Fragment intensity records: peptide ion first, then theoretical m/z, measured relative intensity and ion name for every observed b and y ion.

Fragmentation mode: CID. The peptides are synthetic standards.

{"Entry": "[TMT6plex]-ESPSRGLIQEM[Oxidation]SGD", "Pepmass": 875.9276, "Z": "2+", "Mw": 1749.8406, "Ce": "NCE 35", "msms": [[359.213, 1.0, "b1"], [599.343, 1.0, "b9++"], [663.864, 6.0, "b10++"], [737.382, 2.0, "b11++"], [780.898, 1.0, "b12++"], [786.431, 4.0, "b5"], [809.409, 3.0, "b13++"], [843.452, 100.0, "b6"], [956.536, 1.0, "b7"], [1069.620, 3.0, "b8"], [1197.679, 1.0, "b9"], [1392.642, 1.0, "y13"]]}

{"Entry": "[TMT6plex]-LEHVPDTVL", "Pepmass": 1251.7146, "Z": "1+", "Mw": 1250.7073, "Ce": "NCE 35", "msms": [[472.297, 14.0, "b2"], [544.298, 3.0, "y5"], [609.356, 48.0, "b3"], [708.424, 100.0, "b4"], [780.425, 4.0, "y7"], [805.477, 1.0, "b5"], [909.468, 2.0, "y8"], [920.504, 35.0, "b6"], [1021.552, 5.0, "b7"], [1120.620, 30.0, "b8"]]}

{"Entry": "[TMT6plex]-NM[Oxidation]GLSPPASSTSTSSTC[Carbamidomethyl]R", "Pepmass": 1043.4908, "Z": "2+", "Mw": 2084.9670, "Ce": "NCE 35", "msms": [[661.354, 16.7, "b4"], [748.386, 41.7, "b5"], [1073.453, 8.3, "y10"], [1241.543, 8.3, "y12"], [1338.595, 100.0, "y13"], [1425.627, 33.3, "y14"], [1595.733, 8.3, "y16"]]}

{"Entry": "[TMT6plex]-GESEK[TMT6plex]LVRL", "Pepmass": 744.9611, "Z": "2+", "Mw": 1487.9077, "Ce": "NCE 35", "msms": [[287.192, 3.0, "b1"], [288.203, 3.0, "y2"], [387.271, 3.0, "y3"], [416.234, 15.0, "b2"], [429.310, 10.0, "y5++"], [493.832, 1.0, "y6++"], [495.287, 5.0, "b5++"], [500.355, 10.0, "y4"], [503.266, 6.0, "b3"], [537.348, 34.0, "y7++"], [551.829, 12.0, "b6++"], [601.363, 26.0, "b7++"], [601.869, 9.0, "y8++"], [632.309, 29.0, "b4"], [679.414, 100.0, "b8++"], [857.613, 44.0, "y5"], [986.656, 5.0, "y6"], [989.567, 9.0, "b5"], [1073.688, 31.0, "y7"], [1102.651, 6.0, "b6"], [1201.719, 12.0, "b7"], [1202.731, 5.0, "y8"]]}

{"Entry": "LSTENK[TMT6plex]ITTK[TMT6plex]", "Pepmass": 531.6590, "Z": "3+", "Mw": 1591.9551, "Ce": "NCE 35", "msms": [[201.123, 1.0, "b2"], [376.276, 21.0, "y1"], [431.214, 3.0, "b4"], [451.761, 26.0, "b6++"], [477.323, 44.0, "y2"], [508.303, 53.0, "b7++"], [524.860, 9.0, "y5++"], [545.257, 5.0, "b5"], [558.827, 10.0, "b8++"], [578.371, 100.0, "y3"], [581.882, 21.0, "y6++"], [609.351, 6.0, "b9++"], [646.403, 9.0, "y7++"], [691.455, 28.0, "y4"], [696.927, 13.0, "y8++"], [740.443, 3.0, "y9++"], [902.514, 1.0, "b6"]]}

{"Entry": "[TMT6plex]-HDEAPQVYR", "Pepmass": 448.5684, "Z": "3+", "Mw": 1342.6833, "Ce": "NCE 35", "msms": [[175.119, 3.0, "y1"], [241.632, 6.0, "b2++"], [283.158, 1.0, "y4++"], [306.153, 29.0, "b3++"], [331.685, 100.0, "y5++"], [338.182, 4.0, "y2"], [341.672, 57.0, "b4++"], [367.229, 15.0, "b1"], [390.198, 4.0, "b5++"], [431.725, 13.0, "y7++"], [437.251, 19.0, "y3"], [454.227, 3.0, "b6++"], [482.256, 6.0, "b2"], [489.238, 2.0, "y8++"], [503.761, 4.0, "b7++"], [565.309, 14.0, "y4"], [585.293, 4.0, "b8++"], [611.299, 9.0, "b3"], [662.362, 46.0, "y5"], [682.336, 52.0, "b4"], [733.399, 5.0, "y6"]]}

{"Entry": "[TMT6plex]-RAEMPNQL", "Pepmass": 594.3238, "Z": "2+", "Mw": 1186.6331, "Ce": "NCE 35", "msms": [[260.160, 2.0, "y2"], [359.199, 3.0, "b4++"], [374.203, 2.0, "y3"], [386.271, 6.0, "b1"], [407.726, 9.0, "b5++"], [457.308, 6.0, "b2"], [464.747, 18.0, "b6++"], [471.256, 22.0, "y4"], [528.777, 100.0, "b7++"], [602.297, 5.0, "y5"], [717.392, 31.0, "b4"], [802.376, 8.0, "y7"], [814.444, 2.0, "b5"], [928.487, 14.0, "b6"], [1056.546, 2.0, "b7"]]}

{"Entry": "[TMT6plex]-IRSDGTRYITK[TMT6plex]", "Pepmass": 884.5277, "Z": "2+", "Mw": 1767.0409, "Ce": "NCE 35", "msms": [[343.254, 3.0, "b1"], [376.276, 15.0, "y1"], [477.323, 5.0, "y2"], [499.355, 8.0, "b2"], [505.813, 1.0, "y6++"], [508.296, 1.0, "b7++"], [586.387, 4.0, "b3"], [590.407, 3.0, "y3"], [635.354, 1.0, "y9++"], [646.370, 6.0, "b9++"], [696.893, 12.0, "b10++"], [701.414, 100.0, "b4"], [713.404, 7.0, "y10++"], [753.471, 17.0, "y4"], [758.436, 4.0, "b5"], [859.484, 17.0, "b6"], [909.572, 3.0, "y5"], [1010.620, 3.0, "y6"], [1015.585, 8.0, "b7"], [1067.641, 89.0, "y7"], [1178.648, 2.0, "b8"], [1182.668, 8.0, "y8"], [1269.700, 6.0, "y9"], [1291.732, 1.0, "b9"], [1392.780, 4.0, "b10"], [1425.801, 1.0, "y10"]]}

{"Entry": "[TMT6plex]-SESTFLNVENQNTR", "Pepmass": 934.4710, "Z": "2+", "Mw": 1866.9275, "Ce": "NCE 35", "msms": [[276.167, 3.0, "y2"], [317.202, 11.0, "b1"], [390.210, 6.0, "y3"], [446.245, 49.0, "b2"], [518.268, 10.0, "y4"], [533.277, 28.0, "b3"], [632.311, 96.0, "y5"], [634.325, 45.0, "b4"], [761.354, 53.0, "y6"], [776.374, 2.0, "y13++"], [781.393, 76.0, "b5"], [860.422, 45.0, "y7"], [894.477, 100.0, "b6"], [974.465, 66.0, "y8"], [1008.520, 82.0, "b7"], [1087.549, 57.0, "y9"], [1107.588, 63.0, "b8"], [1234.617, 44.0, "y10"], [1236.631, 84.0, "b9"], [1335.665, 29.0, "y11"], [1350.674, 22.0, "b10"], [1422.697, 60.0, "y12"], [1478.732, 10.0, "b11"], [1551.740, 18.0, "y13"], [1592.775, 10.0, "b12"], [1693.823, 20.0, "b13"]]}

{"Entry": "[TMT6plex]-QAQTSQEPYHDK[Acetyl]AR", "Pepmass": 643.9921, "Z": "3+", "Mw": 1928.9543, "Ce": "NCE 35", "msms": [[246.156, 2.0, "y2"], [334.677, 21.0, "y5++"], [358.229, 8.0, "b1"], [416.262, 25.0, "y3"], [429.266, 13.0, "b2"], [464.735, 59.0, "y7++"], [529.257, 4.0, "y8++"], [531.289, 27.0, "y4"], [557.324, 29.0, "b3"], [593.286, 2.0, "y9++"], [658.372, 20.0, "b4"], [668.347, 35.0, "y5"], [687.326, 3.0, "y11++"], [700.344, 8.0, "b10++"], [745.404, 19.0, "b5"], [757.857, 17.0, "b11++"], [786.874, 5.0, "y13++"], [831.411, 16.0, "y6"], [842.910, 9.0, "b12++"], [873.463, 18.0, "b6"], [878.429, 9.0, "b13++"], [928.464, 100.0, "y7"], [1002.505, 50.0, "b7"], [1057.506, 12.0, "y8"], [1185.565, 3.0, "y9"], [1262.621, 6.0, "b9"], [1272.597, 1.0, "y10"]]}

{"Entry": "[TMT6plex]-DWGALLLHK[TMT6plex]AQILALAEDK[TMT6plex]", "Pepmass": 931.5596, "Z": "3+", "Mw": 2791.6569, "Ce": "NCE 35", "msms": [[345.197, 14.0, "b1"], [346.195, 3.0, "y4++"], [376.276, 59.0, "y1"], [491.303, 15.0, "y2"], [494.797, 2.0, "y7++"], [531.276, 13.0, "b2"], [568.327, 2.0, "b8++"], [588.298, 8.0, "b3"], [620.345, 22.0, "y3"], [650.887, 2.0, "y10++"], [659.335, 19.0, "b4"], [691.382, 42.0, "y4"], [746.956, 59.0, "b9++"], [772.419, 29.0, "b5"], [782.474, 44.0, "b10++"], [804.466, 38.0, "y5"], [829.516, 35.0, "y11++"], [846.503, 100.0, "b11++"], [875.504, 49.0, "y6"], [885.503, 42.0, "b6"], [898.046, 56.0, "y12++"], [903.046, 97.0, "b12++"], [954.588, 20.0, "y13++"], [959.588, 77.0, "b13++"], [988.588, 45.0, "y7"], [995.106, 98.0, "b14++"], [998.587, 33.0, "b7"], [1011.130, 11.0, "y14++"], [1051.648, 50.0, "b15++"], [1067.672, 13.0, "y15++"], [1087.167, 37.0, "b16++"], [1101.672, 19.0, "y8"], [1103.190, 14.0, "y16++"], [1131.701, 20.0, "y17++"], [1135.646, 15.0, "b8"], [1151.688, 21.0, "b17++"], [1209.202, 88.0, "b18++"], [1224.741, 36.0, "y18++"], [1229.730, 16.0, "y9"], [1300.767, 26.0, "y10"], [1492.904, 2.0, "b9"], [1563.941, 2.0, "b10"], [1658.025, 1.0, "y11"], [1692.000, 1.0, "b11"], [1795.084, 1.0, "y12"]]}

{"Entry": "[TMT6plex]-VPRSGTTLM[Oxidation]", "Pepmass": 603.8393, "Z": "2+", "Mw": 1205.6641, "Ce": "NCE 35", "msms": [[279.137, 6.0, "y2"], [329.239, 55.0, "b1"], [335.216, 2.0, "b4++"], [363.727, 3.0, "b5++"], [380.185, 2.0, "y3"], [414.250, 3.0, "b6++"], [426.291, 3.0, "b2"], [439.724, 7.0, "y8++"], [464.774, 21.0, "b7++"], [481.233, 2.0, "y4"], [521.316, 100.0, "b8++"], [538.254, 3.0, "y5"], [582.393, 39.0, "b3"], [625.286, 1.0, "y6"], [726.446, 1.0, "b5"], [827.494, 2.0, "b6"], [878.440, 85.0, "y8"], [928.541, 4.0, "b7"], [1041.625, 12.0, "b8"]]}

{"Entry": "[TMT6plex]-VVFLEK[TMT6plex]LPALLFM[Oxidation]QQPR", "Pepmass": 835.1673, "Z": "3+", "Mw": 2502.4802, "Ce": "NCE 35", "msms": [[329.239, 5.0, "b1"], [587.884, 40.0, "b6++"], [644.426, 100.0, "b7++"], [728.471, 15.0, "b9++"], [785.013, 10.0, "b10++"], [817.502, 10.0, "b5"], [841.555, 10.0, "b11++"], [844.000, 10.0, "y12++"], [915.089, 5.0, "b12++"], [1038.598, 10.0, "y15++"], [1088.132, 20.0, "y16++"], [1116.665, 5.0, "b15++"], [1174.760, 15.0, "b6"], [1216.651, 35.0, "y10"]]}

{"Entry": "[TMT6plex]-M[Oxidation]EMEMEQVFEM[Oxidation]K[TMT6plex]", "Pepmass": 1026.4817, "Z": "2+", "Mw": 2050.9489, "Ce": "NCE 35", "msms": [[766.331, 100.0, "b4"], [799.422, 100.0, "y4"], [898.491, 100.0, "y5"], [1155.592, 100.0, "y7"], [1253.541, 100.0, "b8"], [1286.632, 100.0, "y8"]]}